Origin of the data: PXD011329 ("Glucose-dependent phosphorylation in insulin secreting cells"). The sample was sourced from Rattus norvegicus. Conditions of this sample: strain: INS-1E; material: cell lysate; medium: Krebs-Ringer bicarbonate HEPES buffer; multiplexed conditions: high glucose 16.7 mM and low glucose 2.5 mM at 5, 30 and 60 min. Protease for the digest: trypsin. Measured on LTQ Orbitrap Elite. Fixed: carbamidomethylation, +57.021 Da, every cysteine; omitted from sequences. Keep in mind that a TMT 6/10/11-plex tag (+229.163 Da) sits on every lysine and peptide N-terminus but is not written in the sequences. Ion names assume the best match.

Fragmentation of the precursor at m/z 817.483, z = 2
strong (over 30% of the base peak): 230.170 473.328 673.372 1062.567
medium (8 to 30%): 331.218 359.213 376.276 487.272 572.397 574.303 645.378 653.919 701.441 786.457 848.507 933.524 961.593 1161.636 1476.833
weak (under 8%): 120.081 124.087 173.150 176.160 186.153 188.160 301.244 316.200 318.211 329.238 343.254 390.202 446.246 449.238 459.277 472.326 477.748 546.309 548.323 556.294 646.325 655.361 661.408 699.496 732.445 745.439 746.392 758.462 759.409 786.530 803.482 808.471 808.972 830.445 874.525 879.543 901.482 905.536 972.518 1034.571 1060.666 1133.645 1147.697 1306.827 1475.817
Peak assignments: 376.276: y1 | 473.328: y2 | 572.397: y3 | 701.441: y4 | 848.507: y5 | 961.593: y6 | 1060.666: y7 | 1147.697: y8 | 359.213: b1 | 487.272: b2 | 574.303: b3 | 673.372: b4 | 786.457: b5 | 933.524: b6 | 1062.567: b7 | 1161.636: b8 | 556.294: b3-H2O | 655.361: b4-H2O | 331.218: a1 | 459.277: a2 | 546.309: a3 | 645.378: a4 | 758.462: a5 | 905.536: a6 | 1034.571: a7 | 1133.645: a8 | 808.471: p-H2O++ | 808.972: p-NH3++ | 390.202: internal LFE | 120.081: immonium F | 230.170: tag ion
Assignment: EQSVLFEVPK
Certainty: 99%
Close rivals: none
PTMs: only the fixed ones
Share of listed intensity explained: 77%
Cleavages seen: 9 of 9
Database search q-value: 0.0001
Species: Rattus norvegicus
Precursor neutral mass: 1632.951 Da
Order taken from the database: none